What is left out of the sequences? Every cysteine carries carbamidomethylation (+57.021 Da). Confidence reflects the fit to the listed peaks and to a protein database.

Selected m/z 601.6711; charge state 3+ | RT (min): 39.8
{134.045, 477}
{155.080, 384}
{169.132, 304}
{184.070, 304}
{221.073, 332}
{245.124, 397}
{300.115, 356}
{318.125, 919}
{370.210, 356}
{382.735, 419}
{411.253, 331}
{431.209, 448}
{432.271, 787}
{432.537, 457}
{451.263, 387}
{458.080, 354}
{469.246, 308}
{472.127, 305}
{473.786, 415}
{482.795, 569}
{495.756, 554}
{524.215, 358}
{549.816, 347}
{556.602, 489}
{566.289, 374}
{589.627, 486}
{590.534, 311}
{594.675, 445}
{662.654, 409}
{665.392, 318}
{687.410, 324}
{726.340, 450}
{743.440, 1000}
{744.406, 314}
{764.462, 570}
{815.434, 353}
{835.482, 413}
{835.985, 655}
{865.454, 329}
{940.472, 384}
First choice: LLSHSLLVTLASHLPSD
P(correct): 99%
Elemental formula: C81H135N21O25
Calculated mass: 1801.9938 Da
Mass error: -1.3 ppm
Matched intensity: 49%
Backbone bonds with an ion: 9 of 16
Source protein: Hemoglobin subunit alpha (HBA, P01966)
Protein positions: 101-117
Taxon: Bos taurus
Peptide ends: one end was not made by the enzyme
Fragment annotation:
y1 134.045
y2 221.073
y3 318.125
y4 431.209
y7 726.340
y9 940.472
b4 451.263
b7 764.462
b7(2+) 382.735
b8(2+) 432.271
b9(2+) 482.795
b14(2+) 743.440
b16(2+) 835.482
y3-18 300.115
b9-18(2+) 473.786
b16(2+) iso1 835.985

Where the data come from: Material from Homo sapiens was analysed. Experimental condition: strain: HepaRG; material: differentiated HepaRG cells. Digestion of the proteins employed trypsin. Acquired on 6550 iFunnel Q-TOF LC/MS.